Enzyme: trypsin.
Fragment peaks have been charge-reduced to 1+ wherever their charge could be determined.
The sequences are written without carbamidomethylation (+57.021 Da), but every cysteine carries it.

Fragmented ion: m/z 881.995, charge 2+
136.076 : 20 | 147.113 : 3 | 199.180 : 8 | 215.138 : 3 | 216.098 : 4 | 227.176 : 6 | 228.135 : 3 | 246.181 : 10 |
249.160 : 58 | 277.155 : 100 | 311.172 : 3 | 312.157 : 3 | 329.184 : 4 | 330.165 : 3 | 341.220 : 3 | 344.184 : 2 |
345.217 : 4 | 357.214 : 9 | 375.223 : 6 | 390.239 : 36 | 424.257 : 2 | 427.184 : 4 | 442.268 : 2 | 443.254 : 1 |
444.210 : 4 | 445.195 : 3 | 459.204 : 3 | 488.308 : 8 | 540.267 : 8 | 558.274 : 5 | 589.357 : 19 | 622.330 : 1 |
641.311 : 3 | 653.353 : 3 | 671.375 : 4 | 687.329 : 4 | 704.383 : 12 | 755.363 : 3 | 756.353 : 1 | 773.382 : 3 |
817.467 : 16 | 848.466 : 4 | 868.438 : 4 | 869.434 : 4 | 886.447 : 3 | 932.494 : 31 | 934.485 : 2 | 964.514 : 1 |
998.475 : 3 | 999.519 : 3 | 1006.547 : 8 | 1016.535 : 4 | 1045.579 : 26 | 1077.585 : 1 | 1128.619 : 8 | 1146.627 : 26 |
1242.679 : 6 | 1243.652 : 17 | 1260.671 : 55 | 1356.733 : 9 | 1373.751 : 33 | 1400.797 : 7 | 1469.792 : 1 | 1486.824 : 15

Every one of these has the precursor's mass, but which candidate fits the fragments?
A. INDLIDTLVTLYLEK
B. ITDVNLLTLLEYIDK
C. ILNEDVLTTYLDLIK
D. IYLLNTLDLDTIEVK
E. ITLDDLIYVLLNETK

Option D, IYLLNTLDLDTIEVK. Matched b and y ions per candidate: 2 for A, 4 for B, 5 for C, 15 for D and 4 for E.

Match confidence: high, 99%
Ions assigned: b2 (277.155) | a2 (249.160) | y11 (1260.671) | b3 (390.239) | y12 (1373.751) | y8 (932.494) | y9 (1045.579) | y10 (1146.627) | immonium Y (136.076) | y5 (589.357) | y11-NH3 (1243.652) | y7 (817.467) | y13 (1486.824) | y6 (704.383) | y2 (246.181) | y12-NH3 (1356.733) | y3-H2O (357.214) | y10-H2O (1128.619) | internal LL-CO (199.180) | y4 (488.308) | internal LL (227.176) | y3 (375.223) | internal NT (216.098) | internal NTLD (444.210) | internal LNT (329.184) | y1 (147.113) | internal TLD-H2O (312.157) | internal LN (228.135) | internal LLN (341.220) | internal LNT-H2O (311.172) | internal TLD (330.165) | internal DLDT (445.195) | internal TL (215.138) | internal TIE (344.184) | internal LLNT (442.268) | y11-NH3(2+) (622.330)